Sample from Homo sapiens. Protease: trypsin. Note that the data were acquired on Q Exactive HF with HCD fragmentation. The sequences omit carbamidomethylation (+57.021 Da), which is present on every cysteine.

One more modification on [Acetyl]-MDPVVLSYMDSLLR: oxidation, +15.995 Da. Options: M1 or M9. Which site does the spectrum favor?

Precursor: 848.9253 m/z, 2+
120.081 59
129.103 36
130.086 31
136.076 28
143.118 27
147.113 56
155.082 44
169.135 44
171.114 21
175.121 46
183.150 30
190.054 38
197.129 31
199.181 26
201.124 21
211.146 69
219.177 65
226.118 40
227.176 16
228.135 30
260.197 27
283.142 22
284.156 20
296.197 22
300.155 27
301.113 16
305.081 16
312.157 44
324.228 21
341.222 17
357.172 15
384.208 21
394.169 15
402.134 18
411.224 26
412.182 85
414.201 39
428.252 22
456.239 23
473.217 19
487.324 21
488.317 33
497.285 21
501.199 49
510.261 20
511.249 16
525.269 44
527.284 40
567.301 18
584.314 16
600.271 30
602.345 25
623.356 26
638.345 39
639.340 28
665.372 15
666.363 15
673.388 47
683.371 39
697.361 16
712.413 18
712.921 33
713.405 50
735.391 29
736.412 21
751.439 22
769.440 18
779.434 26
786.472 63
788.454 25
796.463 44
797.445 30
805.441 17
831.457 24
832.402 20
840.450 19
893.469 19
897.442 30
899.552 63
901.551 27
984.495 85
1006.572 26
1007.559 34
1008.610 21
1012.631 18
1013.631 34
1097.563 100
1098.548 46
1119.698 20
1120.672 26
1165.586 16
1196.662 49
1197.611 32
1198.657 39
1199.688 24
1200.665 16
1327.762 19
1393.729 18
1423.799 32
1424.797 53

b4 at 501.199, y8 at 984.495 and y9 at 1097.563 can be matched with the modification on M1, but not with it on M9. Localized to M1: [Acetyl]-M[Oxidation]DPVVLSYMDSLLR.

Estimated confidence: very strong, 99%
Assignments:
136.08 → immonium Y
175.12 → y1
190.05 → b1
305.08 → b2
402.13 → b3
488.32 → y4
501.20 → b4
600.27 → b5
639.34 → y11-H2O^2+
897.44 → y7
984.50 → y8
1097.56 → y9
Further peaks fit a co-eluting peptide: GIEGVQVIPLIPGAGEIIIADNIIK, 3+, precursor 848.18. Ions: y1 147.11, b2 171.11, y2 260.20, b3 300.16, y4 487.32, y6 673.39, b7 683.37, y7 786.47, b8 796.46, y8 899.55